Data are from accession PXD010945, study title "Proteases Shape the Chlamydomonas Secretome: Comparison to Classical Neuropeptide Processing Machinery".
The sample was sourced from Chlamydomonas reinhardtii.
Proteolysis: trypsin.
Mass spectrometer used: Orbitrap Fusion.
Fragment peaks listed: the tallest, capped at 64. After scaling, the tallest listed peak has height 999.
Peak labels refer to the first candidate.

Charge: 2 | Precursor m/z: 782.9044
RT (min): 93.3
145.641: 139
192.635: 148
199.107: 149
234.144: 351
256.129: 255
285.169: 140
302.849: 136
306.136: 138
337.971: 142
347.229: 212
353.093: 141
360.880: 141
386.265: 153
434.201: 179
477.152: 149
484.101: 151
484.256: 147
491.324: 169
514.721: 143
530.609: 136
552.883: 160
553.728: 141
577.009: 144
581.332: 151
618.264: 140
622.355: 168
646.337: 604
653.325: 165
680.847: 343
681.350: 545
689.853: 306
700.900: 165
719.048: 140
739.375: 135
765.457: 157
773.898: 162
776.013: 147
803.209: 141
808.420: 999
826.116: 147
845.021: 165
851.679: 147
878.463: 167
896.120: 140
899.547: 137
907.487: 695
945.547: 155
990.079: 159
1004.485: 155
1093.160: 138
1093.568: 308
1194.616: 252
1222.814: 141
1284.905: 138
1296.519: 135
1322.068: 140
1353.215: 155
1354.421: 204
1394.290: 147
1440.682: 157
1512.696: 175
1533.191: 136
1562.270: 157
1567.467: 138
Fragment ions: 234.144 y2 +SK | 347.229 y3 +I | 622.355 y5 +QF | 808.420 y7 +GE | 907.487 y8 +V | 1093.568 y9 +W | 1194.616 y10 +T | 646.337 y11^2+ +P | 689.853 y12^2+ +S | 680.847 y12-18^2+ | 256.129 b3-18 | 739.375 b7-18 | 773.898 prec-18^2+ | 199.107 int PT | 484.256 int PTWV | 681.350 y12-18^2+ isotope
Ranked matches:
1. VSSPTWVGEQFISK (0.99)
Monoisotopic mass: 1563.7933 Da | From protein: NTF2 domain-containing protein (CHLRE_02g092400v5, A0A2K3E1D1) | Protein positions: 4-17 | Organism: Chlamydomonas reinhardtii | Precursor neutral mass: 1563.794 Da | Residues the ladder does not order: V1-S2, G8-E9, Q10-F11, S13-K14